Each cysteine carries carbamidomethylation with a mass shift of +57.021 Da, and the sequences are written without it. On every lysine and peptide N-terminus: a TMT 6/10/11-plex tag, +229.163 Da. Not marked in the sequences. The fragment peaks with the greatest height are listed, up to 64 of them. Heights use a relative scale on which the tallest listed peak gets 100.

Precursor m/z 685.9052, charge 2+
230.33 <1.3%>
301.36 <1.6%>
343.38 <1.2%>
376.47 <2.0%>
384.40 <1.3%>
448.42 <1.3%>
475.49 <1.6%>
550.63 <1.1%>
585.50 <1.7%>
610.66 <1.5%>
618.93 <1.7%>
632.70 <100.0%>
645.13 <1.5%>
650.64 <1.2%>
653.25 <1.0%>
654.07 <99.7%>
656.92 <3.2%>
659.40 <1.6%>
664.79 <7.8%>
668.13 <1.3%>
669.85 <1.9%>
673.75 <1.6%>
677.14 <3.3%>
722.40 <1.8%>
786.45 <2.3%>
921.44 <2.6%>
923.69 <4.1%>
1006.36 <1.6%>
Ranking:
- AM[Oxidation]PLQPSILR (good)
Elemental formula: C58[13C]4H108N15[15N]O16S; Calculated monoisotopic mass: 1369.7954 Da; Precursor mass error: +0.3 ppm; Intensity explained: 4%; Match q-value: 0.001; Observed mass: 1369.796 Da
Marked peaks:
230.33 <1.3%> (n/a)
301.36 <1.6%> (n/a)
343.38 <1.2%> (n/a)
376.47 <2.0%> (n/a)
384.40 <1.3%> (n/a)
448.42 <1.3%> (n/a)
475.49 <1.6%> (n/a)
550.63 <1.1%> (n/a)
585.50 <1.7%> (n/a)
610.66 <1.5%> (n/a)
618.93 <1.7%> (n/a)
632.70 <100.0%> (n/a)
645.13 <1.5%> (n/a)
650.64 <1.2%> (n/a)
653.25 <1.0%> (n/a)
654.07 <99.7%> (n/a)
656.92 <3.2%> (n/a)
659.40 <1.6%> (n/a)
664.79 <7.8%> (n/a)
668.13 <1.3%> (n/a)
669.85 <1.9%> (n/a)
673.75 <1.6%> (n/a)
677.14 <3.3%> (p-H2O^2)
722.40 <1.8%> (n/a)
786.45 <2.3%> (b5)
921.44 <2.6%> (n/a)
923.69 <4.1%> (y8)
1006.36 <1.6%> (n/a)

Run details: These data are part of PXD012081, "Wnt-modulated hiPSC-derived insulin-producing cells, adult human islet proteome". Source species: Homo sapiens. Experimental condition: run type: fraction series; material: hiPSC-derived pancreatic endocrine cells and adult pancreatic islets (mixed in TMT pool); extract: basic pH reversed-phase peptide fraction. Enzymatic digestion was performed using trypsin. Fragmentation was carried out by CID, with Orbitrap Fusion as the instrument. Low-resolution MS/MS; allow 0.5 m/z on fragment masses.